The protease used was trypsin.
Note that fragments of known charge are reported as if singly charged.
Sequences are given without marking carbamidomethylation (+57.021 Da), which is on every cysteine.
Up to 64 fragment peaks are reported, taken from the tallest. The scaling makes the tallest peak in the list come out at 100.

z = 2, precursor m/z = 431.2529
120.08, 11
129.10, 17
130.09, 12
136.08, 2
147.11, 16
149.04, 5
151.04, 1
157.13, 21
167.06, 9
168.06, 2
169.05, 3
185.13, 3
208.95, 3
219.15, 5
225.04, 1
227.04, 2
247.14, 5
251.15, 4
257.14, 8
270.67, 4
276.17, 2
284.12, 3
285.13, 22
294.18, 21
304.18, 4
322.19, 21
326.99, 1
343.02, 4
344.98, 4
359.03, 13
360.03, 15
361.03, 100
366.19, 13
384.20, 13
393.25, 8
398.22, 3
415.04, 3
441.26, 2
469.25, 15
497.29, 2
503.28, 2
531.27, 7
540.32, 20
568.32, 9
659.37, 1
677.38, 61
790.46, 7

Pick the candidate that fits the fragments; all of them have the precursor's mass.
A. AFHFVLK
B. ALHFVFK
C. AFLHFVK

ALHFVFK, option B. Matched ions (b and y): 2 for A, 10 for B and 4 for C.

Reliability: 99%
Peak labels: 120.08 (imm. F), 129.10 (y1-H2O), 130.09 (y1-NH3), 147.11 (y1), 157.13 (a2), 185.13 (b2), 219.15 (int(FV-CO)), 247.14 (int(FV)), 251.15 (int(LH)), 257.14 (int(HF-CO)), 276.17 (y2-H2O), 285.13 (int(HF)), 294.18 (y2), 304.18 (b3-H2O), 322.19 (b3), 384.20 (int(HFV)), 393.25 (y3), 398.22 (int(LHF)), 441.26 (a4), 469.25 (b4), 497.29 (int(LHFV)), 531.27 (int(HFVF)), 540.32 (y4), 568.32 (b5), 677.38 (y5), 790.46 (y6)